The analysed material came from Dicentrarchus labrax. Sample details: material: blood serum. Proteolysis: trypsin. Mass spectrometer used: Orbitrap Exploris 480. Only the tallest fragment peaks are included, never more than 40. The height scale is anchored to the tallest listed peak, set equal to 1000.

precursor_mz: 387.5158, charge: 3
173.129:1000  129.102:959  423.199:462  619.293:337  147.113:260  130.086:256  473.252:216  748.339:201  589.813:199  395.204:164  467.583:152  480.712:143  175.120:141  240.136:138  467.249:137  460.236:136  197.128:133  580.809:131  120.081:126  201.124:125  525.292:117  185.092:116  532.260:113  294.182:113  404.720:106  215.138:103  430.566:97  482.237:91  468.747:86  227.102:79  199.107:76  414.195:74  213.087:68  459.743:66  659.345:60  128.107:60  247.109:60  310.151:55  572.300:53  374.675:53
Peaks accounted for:
- y1+ +R, 175.12
- y3+ +GY, 395.20
- y4+ +H, 532.26
- y5+ +S, 619.29
- y5++, 310.15
- y6+ +E, 748.34
- y6++, 374.68
- y7++ +P, 423.20
- y8++ +D, 480.71
- b2+ +SI, 201.12
- y7-H2O++, 414.20
- a2+, 173.13
- int DP-CO, 185.09
- int PE-CO, 199.11
- int DP, 213.09
- int PE, 227.10
Candidates, best first:
1) SIDPESHGYR: 99%
Mods: none | Monoisotopic mass: 1159.5258 Da | Share of listed intensity explained: 45% | Backbone bonds with an ion: 7 of 9 | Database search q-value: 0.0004 | Protein's organism: Dicentrarchus labrax | Neutral mass: 1159.526 Da | Cleavage: one end was not made by the enzyme | Order not shown by the fragments: S1-I2, G8-Y9